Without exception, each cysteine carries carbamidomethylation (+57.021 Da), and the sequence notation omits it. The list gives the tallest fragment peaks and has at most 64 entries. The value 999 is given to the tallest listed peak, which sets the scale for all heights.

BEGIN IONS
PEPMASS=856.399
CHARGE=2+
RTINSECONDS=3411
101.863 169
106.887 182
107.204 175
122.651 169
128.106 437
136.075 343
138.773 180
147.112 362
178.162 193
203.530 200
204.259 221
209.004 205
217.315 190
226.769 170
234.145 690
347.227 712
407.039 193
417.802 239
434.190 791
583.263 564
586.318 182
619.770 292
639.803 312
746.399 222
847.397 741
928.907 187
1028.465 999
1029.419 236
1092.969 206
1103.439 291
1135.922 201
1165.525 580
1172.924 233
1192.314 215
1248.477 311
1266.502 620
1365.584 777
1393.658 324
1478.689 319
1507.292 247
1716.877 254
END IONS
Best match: [+42.0106]-LYDLHGDCSYVLSK
Est. probability: 99%
Alternative assignments: none found
Modifications: acetylation on the N-terminus | Formula: C76H114N18O25S | Intensity explained: 53% | Bonds covered: 8 of 13 | From protein: Mucin-5B (MUC5B, Q9HC84) | Position in protein: 440-453 | Residues whose order the peaks leave open: L1-D3, G6-S9
Annotation: 128.106 (a1) | 136.075 (immonium Y) | 147.112 (y1) | 234.145 (y2) | 347.227 (y3) | 434.190 (b3) | 583.263 (y10^2+) | 639.803 (y11^2+) | 847.397 (parent-H2O^2+) | 1028.465 (y9) | 1103.439 (b9) | 1165.525 (y10) | 1266.502 (b10)

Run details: Species sampled: Homo sapiens. Proteolytic enzyme: trypsin. How were the ions fragmented? By HCD.